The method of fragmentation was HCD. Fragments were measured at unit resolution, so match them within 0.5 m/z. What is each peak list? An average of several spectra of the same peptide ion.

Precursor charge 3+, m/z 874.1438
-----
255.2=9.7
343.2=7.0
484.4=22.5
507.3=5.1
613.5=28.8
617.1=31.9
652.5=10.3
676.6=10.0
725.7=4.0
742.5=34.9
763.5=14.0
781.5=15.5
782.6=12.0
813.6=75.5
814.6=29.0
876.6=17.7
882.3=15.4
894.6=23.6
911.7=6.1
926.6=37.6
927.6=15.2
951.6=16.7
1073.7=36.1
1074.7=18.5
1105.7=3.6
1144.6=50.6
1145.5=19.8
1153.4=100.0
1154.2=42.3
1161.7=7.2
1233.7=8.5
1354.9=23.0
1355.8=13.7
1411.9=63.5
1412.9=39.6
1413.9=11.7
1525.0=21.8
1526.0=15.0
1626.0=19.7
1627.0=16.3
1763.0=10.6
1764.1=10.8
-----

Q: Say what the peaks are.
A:
mz,ion
255.2,y2-NH3+
484.4,y4+
613.5,y5+
742.5,y6+
813.6,y7+
814.6,y7+ iso1
882.3,y16++
926.6,y8+
927.6,y8+ iso1
1073.7,y9+
1074.7,y9+ iso1
1144.6,y10+ or y22-H2O++
1153.4,y22++
1354.9,y12+
1355.8,y12+ iso1
1411.9,y13+
1412.9,y13+ iso1
1525.0,y14+
1526.0,y14+ iso1
1626.0,y15+
1627.0,y15+ iso1
1763.0,y16+
1764.1,y16+ iso1

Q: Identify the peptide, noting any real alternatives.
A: AMIPSSASIHTIGPLAFLAEEIVPR
ID confidence: 99%
Other contenders: none close

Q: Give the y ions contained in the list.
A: y4, y5, y6, y7, y8, y9, y12, y13, y14, y15, y16 and y22.

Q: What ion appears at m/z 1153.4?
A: The peak at m/z 1153.4 is assigned to y22++, which represents the last 22 residues (PSSASIHTIGPLAFLAEEIVPR), charge 2+.